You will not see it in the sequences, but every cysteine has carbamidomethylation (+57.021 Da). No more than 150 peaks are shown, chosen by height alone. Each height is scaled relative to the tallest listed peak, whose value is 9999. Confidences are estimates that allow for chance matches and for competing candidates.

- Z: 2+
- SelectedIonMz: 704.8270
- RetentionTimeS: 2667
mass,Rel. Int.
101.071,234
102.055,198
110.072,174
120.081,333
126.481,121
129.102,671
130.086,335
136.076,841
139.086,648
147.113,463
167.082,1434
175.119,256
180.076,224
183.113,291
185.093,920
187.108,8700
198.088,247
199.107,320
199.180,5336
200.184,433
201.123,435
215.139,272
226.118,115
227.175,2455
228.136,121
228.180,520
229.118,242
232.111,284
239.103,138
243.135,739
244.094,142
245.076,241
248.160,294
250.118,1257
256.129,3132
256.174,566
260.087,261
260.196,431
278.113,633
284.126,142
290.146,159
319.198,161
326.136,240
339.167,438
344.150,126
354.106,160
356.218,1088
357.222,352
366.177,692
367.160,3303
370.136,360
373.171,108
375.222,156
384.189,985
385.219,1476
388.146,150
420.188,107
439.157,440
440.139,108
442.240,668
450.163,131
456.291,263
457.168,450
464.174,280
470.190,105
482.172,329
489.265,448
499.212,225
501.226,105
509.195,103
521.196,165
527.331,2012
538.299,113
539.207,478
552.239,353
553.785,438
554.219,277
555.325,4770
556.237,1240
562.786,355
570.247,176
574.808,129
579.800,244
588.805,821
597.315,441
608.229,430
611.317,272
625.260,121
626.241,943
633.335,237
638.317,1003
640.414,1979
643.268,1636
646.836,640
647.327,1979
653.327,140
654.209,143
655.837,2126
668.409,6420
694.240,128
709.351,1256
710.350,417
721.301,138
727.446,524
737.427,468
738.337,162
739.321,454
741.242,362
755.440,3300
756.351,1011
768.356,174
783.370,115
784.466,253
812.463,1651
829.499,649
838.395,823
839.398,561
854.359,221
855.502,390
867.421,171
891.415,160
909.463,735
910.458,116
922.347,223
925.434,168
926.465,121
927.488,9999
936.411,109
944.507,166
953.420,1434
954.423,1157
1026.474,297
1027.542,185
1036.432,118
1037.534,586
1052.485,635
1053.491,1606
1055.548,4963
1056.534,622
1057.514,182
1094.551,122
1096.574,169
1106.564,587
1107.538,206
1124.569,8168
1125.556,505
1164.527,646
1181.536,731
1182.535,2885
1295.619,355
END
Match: RVEGILSGDQS(ph)PA
How sure: secure, 99%
Modifications: phosphorylation on S11 | Molecular formula: C55H94N17O24P | Error: -0.1 ppm | Matched intensity: 61% | Backbone bonds with an ion: 10 of 12 | Species: Sordaria macrospora | Stretches of unproven order: R1-V2, P12-A13
Ions assigned:
101.071  Imm-Q
102.055  Imm-E
183.113  LS-H2O internal
187.108  y2
199.180  IL-CO internal
200.184  IL-CO internal+i
201.123  LS internal
227.175  IL internal
228.180  IL internal+i
229.118  VE internal
244.094  DQ internal
256.129  y3-H3PO4
256.174  b2
260.087  SGD internal
354.106  y3
373.171  LSGD internal
384.189  y4-H3PO4
385.219  b3
388.146  SGDQ internal
442.240  b4
499.212  y5-H3PO4
527.331  a5
538.299  b5-NH3
555.325  b5
556.237  y6-H3PO4
562.786  b11-H3PO4(2+)
611.317  b12-H3PO4(2+)
640.414  a6
643.268  y7-H3PO4
654.209  y6
655.837  precursor-H3PO4(2+)
668.409  b6
727.446  a7
737.427  b7-H2O
741.242  y7
755.440  b7
756.351  y8-H3PO4
784.466  a8
812.463  b8
926.465  y10-H3PO4
927.488  b9
1037.534  b10-H2O
1055.548  b10
1124.569  b11-H3PO4

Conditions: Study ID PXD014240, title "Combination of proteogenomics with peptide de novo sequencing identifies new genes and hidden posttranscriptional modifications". Derived from Sordaria macrospora. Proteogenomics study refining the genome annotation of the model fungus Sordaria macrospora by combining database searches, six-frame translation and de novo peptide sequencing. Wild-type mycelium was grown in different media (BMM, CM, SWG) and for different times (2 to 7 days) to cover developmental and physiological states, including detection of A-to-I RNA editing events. For digestion, trypsin was used.